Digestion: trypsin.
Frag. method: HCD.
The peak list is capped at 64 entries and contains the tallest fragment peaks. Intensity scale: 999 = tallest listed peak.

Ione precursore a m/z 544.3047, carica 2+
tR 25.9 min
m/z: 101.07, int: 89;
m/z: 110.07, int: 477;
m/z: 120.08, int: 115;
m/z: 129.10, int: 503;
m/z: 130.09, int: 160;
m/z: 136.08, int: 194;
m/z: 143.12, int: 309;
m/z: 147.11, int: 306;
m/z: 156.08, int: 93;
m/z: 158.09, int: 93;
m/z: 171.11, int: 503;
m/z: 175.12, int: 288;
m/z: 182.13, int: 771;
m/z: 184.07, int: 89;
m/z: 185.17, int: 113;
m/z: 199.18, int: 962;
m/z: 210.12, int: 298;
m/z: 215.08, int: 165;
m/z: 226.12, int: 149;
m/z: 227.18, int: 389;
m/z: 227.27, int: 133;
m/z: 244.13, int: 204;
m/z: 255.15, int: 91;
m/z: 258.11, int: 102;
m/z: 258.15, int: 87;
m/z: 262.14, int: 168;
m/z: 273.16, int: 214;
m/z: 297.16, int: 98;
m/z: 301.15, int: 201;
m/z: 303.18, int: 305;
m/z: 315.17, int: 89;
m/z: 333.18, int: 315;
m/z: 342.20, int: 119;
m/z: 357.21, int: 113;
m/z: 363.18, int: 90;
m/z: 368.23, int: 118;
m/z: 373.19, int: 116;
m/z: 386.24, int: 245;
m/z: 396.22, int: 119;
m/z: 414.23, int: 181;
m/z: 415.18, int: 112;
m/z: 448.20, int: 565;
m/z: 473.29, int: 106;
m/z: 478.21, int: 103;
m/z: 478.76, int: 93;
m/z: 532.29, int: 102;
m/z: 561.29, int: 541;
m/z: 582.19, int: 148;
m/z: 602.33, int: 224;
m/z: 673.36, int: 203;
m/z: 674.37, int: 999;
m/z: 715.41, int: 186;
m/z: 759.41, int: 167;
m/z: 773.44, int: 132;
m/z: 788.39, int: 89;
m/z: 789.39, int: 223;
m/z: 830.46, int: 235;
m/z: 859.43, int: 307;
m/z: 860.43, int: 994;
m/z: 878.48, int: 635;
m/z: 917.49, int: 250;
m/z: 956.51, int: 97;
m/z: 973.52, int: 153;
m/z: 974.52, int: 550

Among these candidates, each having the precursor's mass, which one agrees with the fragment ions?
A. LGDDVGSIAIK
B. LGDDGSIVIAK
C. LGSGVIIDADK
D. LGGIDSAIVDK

Option C: LGSGVIIDADK.

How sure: high
Annotation:
- y1 +K, 147.11
- y2 +D, 262.14
- y3 +A, 333.18
- y4 +D, 448.20
- y5 +I, 561.29
- y6 +I, 674.37
- y7 +V, 773.44
- y8 +G, 830.46
- y9 +S, 917.49
- y10 +G, 974.52
- b2 +LG, 171.11
- b3 +S, 258.15
- b4 +G, 315.17
- b5 +V, 414.23
- y1-H2O, 129.10
- y1-NH3, 130.09
- y2-H2O, 244.13
- y10-H2O, 956.51
- y10-H2O^2, 478.76
- b4-H2O, 297.16
- b5-H2O, 396.22
- a2, 143.12
- a5, 386.24
- internal GSGV, 301.15
- internal IID, 342.20
- internal SGVI, 357.21
- internal IDAD, 415.18